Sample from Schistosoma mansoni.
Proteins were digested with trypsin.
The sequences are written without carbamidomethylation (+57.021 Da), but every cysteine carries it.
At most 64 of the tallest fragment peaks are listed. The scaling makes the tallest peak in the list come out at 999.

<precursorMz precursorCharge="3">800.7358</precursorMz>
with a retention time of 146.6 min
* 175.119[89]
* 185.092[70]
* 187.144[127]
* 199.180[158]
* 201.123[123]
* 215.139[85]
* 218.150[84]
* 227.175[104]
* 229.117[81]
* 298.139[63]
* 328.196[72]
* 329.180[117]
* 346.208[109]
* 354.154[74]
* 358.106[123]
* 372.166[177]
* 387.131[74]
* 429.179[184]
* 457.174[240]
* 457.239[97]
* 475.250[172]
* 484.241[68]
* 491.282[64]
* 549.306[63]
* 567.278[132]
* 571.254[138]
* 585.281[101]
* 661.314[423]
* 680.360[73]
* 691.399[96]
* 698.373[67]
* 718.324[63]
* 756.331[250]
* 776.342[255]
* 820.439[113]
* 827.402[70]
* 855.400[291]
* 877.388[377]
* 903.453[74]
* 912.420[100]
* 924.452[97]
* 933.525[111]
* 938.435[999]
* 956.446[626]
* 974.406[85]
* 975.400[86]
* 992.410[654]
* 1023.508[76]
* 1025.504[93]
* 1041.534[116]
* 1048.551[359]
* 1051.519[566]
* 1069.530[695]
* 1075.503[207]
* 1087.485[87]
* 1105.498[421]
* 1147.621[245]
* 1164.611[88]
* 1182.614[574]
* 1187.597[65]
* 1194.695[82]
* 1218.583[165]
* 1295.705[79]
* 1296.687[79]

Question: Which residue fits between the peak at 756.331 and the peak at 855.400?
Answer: Gap: 99.069 | Match: valine (V) | Residue mass: 99.068

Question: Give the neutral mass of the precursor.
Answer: Neutral mass = 3 × (m/z − 1.00728) = 2399.186 Da.

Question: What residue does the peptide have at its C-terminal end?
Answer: K, that is, lysine.

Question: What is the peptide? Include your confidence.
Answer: SFHPGTEVTILLLDTDGEEQAK
Certainty: firm
Other contenders: -

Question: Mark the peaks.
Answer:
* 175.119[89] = ?
* 185.092[70] = ?
* 187.144[127] = internal-TI-CO
* 199.180[158] = internal-IL-CO
* 201.123[123] = y_2-NH3
* 215.139[85] = internal-TI
* 218.150[84] = y_2
* 227.175[104] = internal-IL
* 229.117[81] = internal-EV
* 298.139[63] = ?
* 328.196[72] = y_3-H2O
* 329.180[117] = y_3-NH3
* 346.208[109] = y_3
* 354.154[74] = b_3-H2O
* 358.106[123] = ?
* 372.166[177] = b_3
* 387.131[74] = ?
* 429.179[184] = ?
* 457.174[240] = ?
* 457.239[97] = y_4-H2O
* 475.250[172] = y_4
* 484.241[68] = internal-PGTEV
* 491.282[64] = ?
* 549.306[63] = ?
* 567.278[132] = ?
* 571.254[138] = ?
* 585.281[101] = ?
* 661.314[423] = y_6
* 680.360[73] = ?
* 691.399[96] = ?
* 698.373[67] = ?
* 718.324[63] = ?
* 756.331[250] = b_7
* 776.342[255] = y_7
* 820.439[113] = ?
* 827.402[70] = a_8
* 855.400[291] = b_8
* 877.388[377] = y_8
* 903.453[74] = ?
* 912.420[100] = ?
* 924.452[97] = ?
* 933.525[111] = ?
* 938.435[999] = b_9-H2O
* 956.446[626] = b_9
* 974.406[85] = y_9-H2O
* 975.400[86] = ?
* 992.410[654] = y_9
* 1023.508[76] = ?
* 1025.504[93] = ?
* 1041.534[116] = a_10
* 1048.551[359] = ?
* 1051.519[566] = b_10-H2O
* 1069.530[695] = b_10
* 1075.503[207] = ?
* 1087.485[87] = y_10-H2O
* 1105.498[421] = y_10
* 1147.621[245] = ?
* 1164.611[88] = b_11-H2O
* 1182.614[574] = b_11
* 1187.597[65] = ?
* 1194.695[82] = ?
* 1218.583[165] = y_11
* 1295.705[79] = b_12
* 1296.687[79] = ?

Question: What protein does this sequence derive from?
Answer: LTD domain-containing protein (A0A5K4FFR4), residues 542 to 563.

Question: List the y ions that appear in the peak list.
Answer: y2, y3, y4, y6, y7, y8, y9, y10 and y11.